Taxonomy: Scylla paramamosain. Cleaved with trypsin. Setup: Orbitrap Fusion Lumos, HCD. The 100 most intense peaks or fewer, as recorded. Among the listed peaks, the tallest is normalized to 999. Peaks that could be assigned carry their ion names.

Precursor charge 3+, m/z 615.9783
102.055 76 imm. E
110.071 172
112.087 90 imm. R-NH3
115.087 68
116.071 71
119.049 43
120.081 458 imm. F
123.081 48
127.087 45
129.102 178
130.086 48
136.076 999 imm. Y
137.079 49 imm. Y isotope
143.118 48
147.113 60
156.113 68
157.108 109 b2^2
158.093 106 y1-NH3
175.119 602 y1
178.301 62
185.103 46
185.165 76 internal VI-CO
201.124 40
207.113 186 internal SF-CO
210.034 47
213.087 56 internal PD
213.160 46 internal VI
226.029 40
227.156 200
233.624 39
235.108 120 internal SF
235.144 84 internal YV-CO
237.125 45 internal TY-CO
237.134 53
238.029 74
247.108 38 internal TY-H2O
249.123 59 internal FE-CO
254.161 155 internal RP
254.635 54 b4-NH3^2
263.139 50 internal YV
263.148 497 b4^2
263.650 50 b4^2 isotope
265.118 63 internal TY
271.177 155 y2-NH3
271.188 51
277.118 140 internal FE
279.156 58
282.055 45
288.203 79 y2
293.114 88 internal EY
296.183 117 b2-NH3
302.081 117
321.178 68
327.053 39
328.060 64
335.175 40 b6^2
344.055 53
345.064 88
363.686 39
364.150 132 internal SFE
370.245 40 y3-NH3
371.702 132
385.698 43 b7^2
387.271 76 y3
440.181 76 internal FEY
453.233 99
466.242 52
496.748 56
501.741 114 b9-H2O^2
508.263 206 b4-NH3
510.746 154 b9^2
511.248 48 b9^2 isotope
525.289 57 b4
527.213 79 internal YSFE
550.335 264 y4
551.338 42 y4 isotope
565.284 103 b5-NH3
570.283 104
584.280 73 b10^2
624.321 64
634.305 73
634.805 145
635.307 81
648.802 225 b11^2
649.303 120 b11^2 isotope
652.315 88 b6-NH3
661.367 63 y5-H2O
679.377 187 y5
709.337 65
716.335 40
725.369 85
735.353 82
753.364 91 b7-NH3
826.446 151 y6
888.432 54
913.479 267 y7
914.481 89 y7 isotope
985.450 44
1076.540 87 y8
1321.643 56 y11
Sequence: RRPDGSTYSFEYVIR [99%]
Formula: C82H124N24O25 | Calculated monoisotopic mass: 1844.9169 Da | Precursor error: -2.1 ppm | Share of listed intensity explained: 70% | Bonds covered: 11 of 14 | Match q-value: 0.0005 | From protein: Calponin-homology (CH) domain-containing protein (O3P69_019218, A0AAW0SWZ8)